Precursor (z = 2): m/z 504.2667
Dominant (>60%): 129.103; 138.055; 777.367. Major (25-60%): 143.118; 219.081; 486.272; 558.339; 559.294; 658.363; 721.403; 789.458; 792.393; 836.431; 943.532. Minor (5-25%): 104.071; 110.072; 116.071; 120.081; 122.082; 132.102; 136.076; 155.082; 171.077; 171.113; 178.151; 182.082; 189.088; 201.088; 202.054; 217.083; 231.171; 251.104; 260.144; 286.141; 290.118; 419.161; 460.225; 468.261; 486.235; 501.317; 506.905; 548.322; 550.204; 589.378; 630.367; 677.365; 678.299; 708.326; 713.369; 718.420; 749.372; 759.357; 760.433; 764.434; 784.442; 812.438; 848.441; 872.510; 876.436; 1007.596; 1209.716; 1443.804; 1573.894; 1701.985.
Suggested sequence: AM(ox)AEMKVVL
Reliability: very high
Competing matches: none
PTMs: oxidation on M2
Chemical formula: C43H78N10O13S2
Error: -0.3 ppm
Share of listed intensity explained: 32%
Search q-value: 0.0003
Observed mass: 1006.519 Da
Annotation: 132.10 y1, 231.17 y2, 589.38 y5, 718.42 y6, 789.46 y7, 219.08 b2, 290.12 b3, 419.16 b4, 550.20 b5, 678.30 b6, 777.37 b7, 876.44 b8, 155.08 b2-CH4SO, 713.37 b7-CH4SO, 759.36 b7-H2O, 812.44 b8-CH4SO, 749.37 a7, 848.44 a8, 460.23 internal AEMK

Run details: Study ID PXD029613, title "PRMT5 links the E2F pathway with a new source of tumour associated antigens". Material from Homo sapiens was analysed. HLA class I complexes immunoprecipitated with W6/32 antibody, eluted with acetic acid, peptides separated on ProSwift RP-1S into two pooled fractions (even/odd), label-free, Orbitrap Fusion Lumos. Sample details: strain: HCT116; material: colon cancer cells. Which protease was used? None; the peptides were measured undigested. The mass spectrometer was Orbitrap Fusion Lumos.